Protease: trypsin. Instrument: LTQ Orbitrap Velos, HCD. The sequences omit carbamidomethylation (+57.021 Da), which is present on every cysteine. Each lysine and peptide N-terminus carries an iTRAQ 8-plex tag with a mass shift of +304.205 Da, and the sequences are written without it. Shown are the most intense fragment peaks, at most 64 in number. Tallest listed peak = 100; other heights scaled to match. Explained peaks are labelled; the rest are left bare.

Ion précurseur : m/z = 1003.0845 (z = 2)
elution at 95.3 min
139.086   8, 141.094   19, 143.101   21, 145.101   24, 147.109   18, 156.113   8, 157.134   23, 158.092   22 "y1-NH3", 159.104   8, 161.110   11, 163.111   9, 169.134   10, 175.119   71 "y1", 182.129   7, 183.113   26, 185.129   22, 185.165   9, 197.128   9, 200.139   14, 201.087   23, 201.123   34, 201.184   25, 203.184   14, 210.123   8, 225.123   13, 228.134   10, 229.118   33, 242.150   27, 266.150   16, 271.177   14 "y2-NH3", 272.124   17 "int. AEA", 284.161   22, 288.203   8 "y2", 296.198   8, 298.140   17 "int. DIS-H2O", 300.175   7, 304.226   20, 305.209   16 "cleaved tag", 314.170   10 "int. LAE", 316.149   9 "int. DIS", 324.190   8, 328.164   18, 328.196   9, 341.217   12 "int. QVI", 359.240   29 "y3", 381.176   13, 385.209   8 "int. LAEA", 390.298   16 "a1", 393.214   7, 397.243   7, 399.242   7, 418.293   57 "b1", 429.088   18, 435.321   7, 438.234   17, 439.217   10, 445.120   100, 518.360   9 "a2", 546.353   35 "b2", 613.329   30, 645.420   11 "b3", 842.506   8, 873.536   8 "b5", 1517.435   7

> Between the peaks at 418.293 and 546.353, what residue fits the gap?
For a gap of 128.060, the match is glutamine (Q), with residue mass 128.059.

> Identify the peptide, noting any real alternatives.
IQVIDISM(ox)ILAEAIR (prob. 0.99)